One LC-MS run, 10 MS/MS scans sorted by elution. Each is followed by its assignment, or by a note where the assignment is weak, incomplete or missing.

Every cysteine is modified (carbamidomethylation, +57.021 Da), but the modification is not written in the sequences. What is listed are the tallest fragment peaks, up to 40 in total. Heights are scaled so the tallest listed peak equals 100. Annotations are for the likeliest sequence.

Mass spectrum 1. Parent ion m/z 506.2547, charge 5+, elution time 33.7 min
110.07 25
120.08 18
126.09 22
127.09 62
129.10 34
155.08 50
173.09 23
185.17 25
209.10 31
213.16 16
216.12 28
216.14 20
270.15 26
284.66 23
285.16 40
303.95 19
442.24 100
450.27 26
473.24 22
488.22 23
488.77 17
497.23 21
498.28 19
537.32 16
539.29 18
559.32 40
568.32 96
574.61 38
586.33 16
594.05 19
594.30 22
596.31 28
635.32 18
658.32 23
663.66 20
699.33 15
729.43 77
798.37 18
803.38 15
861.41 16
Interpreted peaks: y4+ (442.24), y5+ (539.29), y5++ (270.15), y6+ (596.31), y10++ (488.77), b2+ (155.08), b19++ (861.41), b19+++ (574.61), b22+++ (663.66), b16-NH3++ (699.33), a2+ (127.09), H immonium (110.07)
Candidates, best first: {"GPVGPHGPP(+15.99)GKDGTSGHP(+15.99)GPIGPP(+15.99)GPR": "35%", "none of these": "65%"}

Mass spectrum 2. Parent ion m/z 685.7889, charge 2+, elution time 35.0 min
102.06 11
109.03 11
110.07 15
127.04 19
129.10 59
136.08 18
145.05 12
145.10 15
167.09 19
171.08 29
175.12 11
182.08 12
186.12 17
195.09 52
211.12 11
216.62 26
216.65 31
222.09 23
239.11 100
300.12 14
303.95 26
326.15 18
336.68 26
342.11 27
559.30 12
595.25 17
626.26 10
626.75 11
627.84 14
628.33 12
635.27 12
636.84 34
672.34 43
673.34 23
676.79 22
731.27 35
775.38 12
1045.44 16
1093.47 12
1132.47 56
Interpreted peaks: y1+ (182.08), y2+ (342.11), y5+ (731.27), y8+ (1045.44), y9+ (1132.47), y10++ (635.27), b2+ (239.11), b3+ (326.15), b10++ (595.25), y10-H2O++ (626.26), y10-NH3++ (626.75), a2+ (211.12), prec-H2O++ (676.79), E immonium (102.06), H immonium (110.07), Y immonium (136.08)
Candidates, best first: {"THSGEKPYECY": "99%"}
Molecular formula: C59H83N15O21S
Bonds covered: 6 of 10

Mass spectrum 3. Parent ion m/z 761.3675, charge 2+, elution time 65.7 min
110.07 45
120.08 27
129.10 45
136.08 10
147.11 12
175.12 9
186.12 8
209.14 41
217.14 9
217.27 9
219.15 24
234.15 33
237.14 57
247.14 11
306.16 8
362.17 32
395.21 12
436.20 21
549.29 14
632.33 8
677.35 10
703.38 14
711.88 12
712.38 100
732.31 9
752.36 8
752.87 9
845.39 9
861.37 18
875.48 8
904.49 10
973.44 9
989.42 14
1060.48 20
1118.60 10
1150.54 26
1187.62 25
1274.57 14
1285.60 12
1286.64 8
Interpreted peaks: y1+ (147.11), y2+ (234.15), y4+ (436.20), y5+ (549.29), y6+ (677.35), y8+ (904.49), y10+ (1118.60), y11+ (1285.60), b2+ (237.14), b6+ (732.31), b7+ (845.39), b8+ (973.44), y1-H2O+ (129.10), y11-H3PO4+ (1187.62), b3-H3PO4+ (306.16), b8-H3PO4+ (875.48), a2+ (209.14), prec-H3PO4++ (712.38), prec-H2O++ (752.36), prec-NH3++ (752.87), H immonium (110.07)
Candidates, best first: {"HVS(+79.97)TLNIQLSDSK": "95%"}
Molecular formula: C61H105N18O25P
Bonds covered: 9 of 12

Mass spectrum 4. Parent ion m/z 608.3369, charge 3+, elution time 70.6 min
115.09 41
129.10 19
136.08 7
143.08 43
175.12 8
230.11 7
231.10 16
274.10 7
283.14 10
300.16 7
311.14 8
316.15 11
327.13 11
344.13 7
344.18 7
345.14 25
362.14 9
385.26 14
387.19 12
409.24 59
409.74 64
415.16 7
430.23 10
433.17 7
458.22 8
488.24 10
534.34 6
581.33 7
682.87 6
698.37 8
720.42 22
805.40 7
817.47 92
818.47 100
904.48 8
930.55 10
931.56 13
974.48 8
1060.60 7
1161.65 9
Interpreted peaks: y6+ (818.47), y6++ (409.74), y7+ (931.56), y8+ (1060.60), y9+ (1161.65), y9++ (581.33), y1-H2O+ (129.10), int. DAI (300.16), int. TEL (344.18), int. DAIS (387.19)
Candidates, best first: {"KFDAISTELLNW(+31.99)ILK": "35%", "none of these": "65%"}

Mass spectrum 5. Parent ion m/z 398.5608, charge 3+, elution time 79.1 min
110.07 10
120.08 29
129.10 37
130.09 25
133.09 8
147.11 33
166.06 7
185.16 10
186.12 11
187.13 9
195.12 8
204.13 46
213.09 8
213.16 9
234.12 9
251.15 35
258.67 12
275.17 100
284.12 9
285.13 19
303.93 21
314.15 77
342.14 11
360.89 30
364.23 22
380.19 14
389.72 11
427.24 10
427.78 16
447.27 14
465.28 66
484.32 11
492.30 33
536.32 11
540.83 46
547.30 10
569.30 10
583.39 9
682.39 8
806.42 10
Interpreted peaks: y1+ (147.11), y2+ (204.13), y3+ (275.17), b2+ (251.15), b3+ (364.23), b4+ (465.28), b7+ (806.42), y1-H2O+ (129.10), y1-NH3+ (130.09), y2-H2O+ (186.12), b4-H2O+ (447.27), int. PD(-18.01)F (342.14), H immonium (110.07), F immonium (120.08)
Candidates, best first: {"IHLTPD(-18.01)FLAGK": "80%", "IHLT(-18.01)PDFLAGK": "5%", "none of these": "15%"}
These differ only in where the modification sits.

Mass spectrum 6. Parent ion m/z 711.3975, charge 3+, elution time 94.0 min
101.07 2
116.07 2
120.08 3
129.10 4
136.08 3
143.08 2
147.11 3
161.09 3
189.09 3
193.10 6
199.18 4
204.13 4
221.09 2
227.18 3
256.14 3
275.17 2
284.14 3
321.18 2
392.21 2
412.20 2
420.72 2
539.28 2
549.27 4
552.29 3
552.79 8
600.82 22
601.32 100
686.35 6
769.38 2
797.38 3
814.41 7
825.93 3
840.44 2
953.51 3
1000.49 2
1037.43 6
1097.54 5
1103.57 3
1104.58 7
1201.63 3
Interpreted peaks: y1+ (147.11), y15++ (769.38), y16++ (825.93), y19++ (953.51), b2+ (227.18), y1-H2O+ (129.10), a2+ (199.18), Q immonium (101.07)
Candidates, best first: {"LLAALLEDEGGN(-17.03)GRPLLQAAK": "20%", "LLAALLEDEGGNGRPLLQ(-17.03)AAK": "15%", "none of these": "65%"}
These differ only in where the modification sits.

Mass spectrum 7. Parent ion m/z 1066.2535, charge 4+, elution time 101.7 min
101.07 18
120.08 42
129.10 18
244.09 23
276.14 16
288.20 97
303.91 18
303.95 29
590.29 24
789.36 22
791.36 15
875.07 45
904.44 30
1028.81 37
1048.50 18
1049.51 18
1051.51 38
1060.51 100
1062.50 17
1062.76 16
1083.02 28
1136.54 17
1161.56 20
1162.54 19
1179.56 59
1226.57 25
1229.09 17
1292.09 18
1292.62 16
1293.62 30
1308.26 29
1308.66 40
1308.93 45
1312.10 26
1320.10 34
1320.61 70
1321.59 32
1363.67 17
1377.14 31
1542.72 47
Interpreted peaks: y2+ (288.20), y8+ (1048.50), y23++ (1320.10), b6+ (791.36), b7+ (904.44), b8+ (1051.51), b9+ (1179.56), b9++ (590.29), b9-NH3+ (1162.54), b27-NH3++ (1542.72), Q immonium (101.07), F immonium (120.08), y8+ 13C (1049.51), y23++ 13C (1320.61)
Candidates, best first: {"FRCPETLFQPSFIGMESAGIHETTYNSIM(+15.99)KCD(-18.01)IDIR": "15%", "FRCPETLFQPSFIGMESAGIHETTYNSIM(+15.99)KCDID(-18.01)IR": "15%", "none of these": "70%"}
These differ only in where the modification sits.

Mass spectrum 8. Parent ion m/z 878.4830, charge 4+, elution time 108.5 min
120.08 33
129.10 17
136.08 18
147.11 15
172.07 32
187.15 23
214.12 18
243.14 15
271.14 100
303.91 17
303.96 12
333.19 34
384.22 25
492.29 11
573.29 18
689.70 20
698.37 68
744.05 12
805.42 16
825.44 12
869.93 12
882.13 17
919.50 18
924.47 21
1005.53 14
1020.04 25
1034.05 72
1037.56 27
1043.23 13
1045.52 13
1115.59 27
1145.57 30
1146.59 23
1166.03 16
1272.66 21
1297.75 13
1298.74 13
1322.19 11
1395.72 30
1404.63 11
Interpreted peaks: y1+ (147.11), y7+ (805.42), y10+ (1145.57), y10++ (573.29), y19++ (1034.05), y19+++ (689.70), y20++ (1115.59), y20+++ (744.05), y23++ (1272.66), y24++ (1322.19), y25+++ (919.50), y27+++ (1005.53), y28+++ (1043.23), b2+ (172.07), b3+ (271.14), b4+ (384.22), y1-H2O+ (129.10), a3+ (243.14), int. VN (214.12), F immonium (120.08), Y immonium (136.08)
Candidates, best first: {"NGVILSK(+43.01)LVNSLYPEGSKPVKVPENPPSMVFK": "35%", "none of these": "65%"}

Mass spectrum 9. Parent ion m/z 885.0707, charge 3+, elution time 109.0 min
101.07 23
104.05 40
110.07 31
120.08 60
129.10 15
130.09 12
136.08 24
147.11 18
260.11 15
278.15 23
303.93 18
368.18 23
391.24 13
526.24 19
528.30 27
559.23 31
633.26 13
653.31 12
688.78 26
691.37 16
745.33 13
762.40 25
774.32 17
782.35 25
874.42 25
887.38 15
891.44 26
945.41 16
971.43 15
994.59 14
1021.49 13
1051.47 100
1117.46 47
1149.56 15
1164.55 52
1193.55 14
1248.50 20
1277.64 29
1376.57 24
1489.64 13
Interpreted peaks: y1+ (147.11), y2+ (278.15), y3+ (391.24), y4+ (528.30), y5+ (691.37), y6+ (762.40), y7+ (891.44), y8+ (1051.47), y8++ (526.24), y9+ (1164.55), y10+ (1277.64), b3+ (368.18), b6+ (653.31), b7+ (782.35), b8+ (945.41), b10+ (1117.46), b10++ (559.23), b11+ (1248.50), b12+ (1376.57), b12++ (688.78), b13+ (1489.64), b13++ (745.33), y1-H2O+ (129.10), y1-NH3+ (130.09), y7-NH3+ (874.42), int. MQ (260.11), Q immonium (101.07), M immonium (104.05), H immonium (110.07), Y immonium (136.08)
Candidates, best first: {"MVHN(+0.98)GIEYGDMQLICEAYHLMK": "95%"}
Molecular formula: C115H177N29O35S4
Bonds covered: 16 of 21

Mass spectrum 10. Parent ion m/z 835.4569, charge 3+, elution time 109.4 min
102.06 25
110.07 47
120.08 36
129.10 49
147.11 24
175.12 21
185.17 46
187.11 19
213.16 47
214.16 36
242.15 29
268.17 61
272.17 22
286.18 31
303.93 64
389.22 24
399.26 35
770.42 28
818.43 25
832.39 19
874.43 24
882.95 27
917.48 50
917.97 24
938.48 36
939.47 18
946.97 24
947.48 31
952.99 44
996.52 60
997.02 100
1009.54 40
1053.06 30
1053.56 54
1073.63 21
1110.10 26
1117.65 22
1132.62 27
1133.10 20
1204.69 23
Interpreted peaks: y1+ (147.11), y16++ (882.95), y17++ (947.48), y18++ (997.02), y19++ (1053.56), y20++ (1110.10), b2+ (187.11), b3+ (286.18), b4+ (399.26), y1-H2O+ (129.10), y17-H2O++ (938.48), b3-H2O+ (268.17), E immonium (102.06), F immonium (120.08)
Candidates, best first: {"VSVLIVQ(+0.98)QTDTSDPEKVVSAFLK": "70%", "VSVLIVQQ(+0.98)TDTSDPEKVVSAFLK": "10%", "none of these": "20%"}
These differ only in where the modification sits.

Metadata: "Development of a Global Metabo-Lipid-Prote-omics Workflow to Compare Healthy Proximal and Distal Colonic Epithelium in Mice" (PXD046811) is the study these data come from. Origin (species): Mus musculus. The sample: genotype: wild type; health: healthy. Protein digestion was performed with trypsin. MS instrument: Q Exactive HF-X | fragmentation: HCD.